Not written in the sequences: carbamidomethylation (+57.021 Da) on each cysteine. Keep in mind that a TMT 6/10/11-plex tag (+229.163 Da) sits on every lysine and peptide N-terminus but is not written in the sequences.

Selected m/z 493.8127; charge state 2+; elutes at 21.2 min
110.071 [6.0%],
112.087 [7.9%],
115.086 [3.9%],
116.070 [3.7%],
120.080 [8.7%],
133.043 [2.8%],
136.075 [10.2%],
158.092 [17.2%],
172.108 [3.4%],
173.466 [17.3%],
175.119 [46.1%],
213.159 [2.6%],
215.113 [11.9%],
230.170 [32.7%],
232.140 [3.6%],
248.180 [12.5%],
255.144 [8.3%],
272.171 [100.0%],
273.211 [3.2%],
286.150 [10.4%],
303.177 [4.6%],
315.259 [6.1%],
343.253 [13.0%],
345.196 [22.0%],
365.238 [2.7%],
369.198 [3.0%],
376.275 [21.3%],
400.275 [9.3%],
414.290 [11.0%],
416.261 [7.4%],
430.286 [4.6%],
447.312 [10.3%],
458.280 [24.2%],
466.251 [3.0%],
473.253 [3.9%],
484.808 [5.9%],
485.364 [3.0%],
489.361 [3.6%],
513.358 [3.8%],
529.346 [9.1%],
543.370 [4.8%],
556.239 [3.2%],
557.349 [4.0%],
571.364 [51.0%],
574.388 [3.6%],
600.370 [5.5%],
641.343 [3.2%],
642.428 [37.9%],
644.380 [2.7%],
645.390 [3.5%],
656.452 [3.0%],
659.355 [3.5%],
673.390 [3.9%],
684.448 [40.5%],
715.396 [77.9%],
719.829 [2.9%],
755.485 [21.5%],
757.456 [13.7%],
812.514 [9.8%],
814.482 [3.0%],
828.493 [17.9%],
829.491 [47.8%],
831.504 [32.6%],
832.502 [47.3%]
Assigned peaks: y1+ at 175.12 | y2+ at 232.14 | y3+ at 303.18 | y4+ at 416.26 | y5+ at 529.35 | y6+ at 642.43 | b1+ at 345.20 | b2+ at 458.28 | b3+ at 571.36 | b4+ at 684.45 | b5+ at 755.49 | b6+ at 812.51 | y1-NH3+ at 158.09 | y2-NH3+ at 215.11 | y3-NH3+ at 286.15 | a2+ at 430.29 | a3+ at 543.37 | a4+ at 656.45 | parent-H2O++ at 484.81 | immonium R-NH3 at 112.09 | intact tag at 230.17
Hits:
- DLILAGR (0.50)
- DLLLAGR (0.50)
Precursor neutral mass: 985.611 Da

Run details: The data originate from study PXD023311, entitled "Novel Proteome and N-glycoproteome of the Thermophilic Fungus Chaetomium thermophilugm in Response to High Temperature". Sample from Thermochaetoides thermophila. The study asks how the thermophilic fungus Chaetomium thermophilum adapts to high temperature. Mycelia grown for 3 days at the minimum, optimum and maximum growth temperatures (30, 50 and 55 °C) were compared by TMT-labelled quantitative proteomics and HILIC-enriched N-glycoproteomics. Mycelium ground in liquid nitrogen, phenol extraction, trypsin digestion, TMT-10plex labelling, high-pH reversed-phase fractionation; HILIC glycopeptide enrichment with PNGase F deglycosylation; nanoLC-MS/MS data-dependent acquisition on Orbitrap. Experimental condition: strain: CGMCC 3.17990; material: mycelium; medium: CCM medium; time: 3 days growth; temperature: 30, 50 and 55 °C mixed in one TMT set; fraction: 13. Enzyme: trypsin. Tandem mass spectra were obtained on Q Exactive Plus by means of HCD fragmentation.